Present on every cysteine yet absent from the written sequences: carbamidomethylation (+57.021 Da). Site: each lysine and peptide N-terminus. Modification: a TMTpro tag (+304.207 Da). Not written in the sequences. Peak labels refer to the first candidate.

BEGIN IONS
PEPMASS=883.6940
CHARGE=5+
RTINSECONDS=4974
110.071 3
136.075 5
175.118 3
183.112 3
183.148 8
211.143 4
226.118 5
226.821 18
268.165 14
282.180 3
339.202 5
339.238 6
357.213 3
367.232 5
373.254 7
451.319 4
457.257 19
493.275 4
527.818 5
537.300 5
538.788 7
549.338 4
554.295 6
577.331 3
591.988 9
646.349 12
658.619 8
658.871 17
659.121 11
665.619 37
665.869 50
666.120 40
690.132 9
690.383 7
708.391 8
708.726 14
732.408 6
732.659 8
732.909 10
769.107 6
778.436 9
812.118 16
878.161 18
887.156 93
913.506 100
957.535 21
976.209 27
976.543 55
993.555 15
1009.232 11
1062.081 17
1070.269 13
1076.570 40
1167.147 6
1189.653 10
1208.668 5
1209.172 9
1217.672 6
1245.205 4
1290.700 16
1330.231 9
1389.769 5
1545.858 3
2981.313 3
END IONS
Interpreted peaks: 110.07 is imm H; 136.08 is imm Y; 175.12 is y1; 183.15 is PI-CO internal; 211.14 is PI internal; 226.12 is PQ internal; 268.17 is PIG internal; 339.20 is QPI internal; 357.21 is GVVT internal; 367.23 is PIGV internal; 373.25 is y3; 457.26 is y9++; 493.28 is PQPIG internal; 527.82 is b7++; 537.30 is PITPQ internal; 538.79 is y10++; 554.30 is b13+++; 591.99 is b14+++; 646.35 is y6; 708.39 is b17+++; 708.73 is b17+++ M+1; 778.44 is b19+++; 812.12 is b20+++; 887.16 is b22+++; 913.51 is y9; 976.21 is b25+++; 976.54 is b25+++ M+1; 993.56 is b16++; 1009.23 is b26+++; 1062.08 is b17++; 1076.57 is y10; 1167.15 is b19++; 1189.65 is y11; 1208.67 is b20-H2O++; 1209.17 is b20-NH3++; 1217.67 is b20++; 1290.70 is y12; 1330.23 is b22++; 1389.77 is y13; 1545.86 is y15
Peptide call: RLNTPPAPHGEGELIVHPITPQPIGVVTIYPGISADVVR
Reliability: 90%
Elemental formula: C195[13C]7H326N52[15N]2O56
Calculated monoisotopic mass: 4413.4497 Da
Precursor error: -3.6 ppm
Explained intensity: 66%
Cleavages seen: 18 of 38
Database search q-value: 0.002
Neutral mass: 4413.434 Da
Stretches of unproven order: R1-A7, P8-E13, I15-V16, P18-I19, P21-Q22, P23-I24, P31-I33, S34-D36

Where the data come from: Peptides were generated by digestion with trypsin. Instrument for these spectra: Orbitrap Fusion Lumos.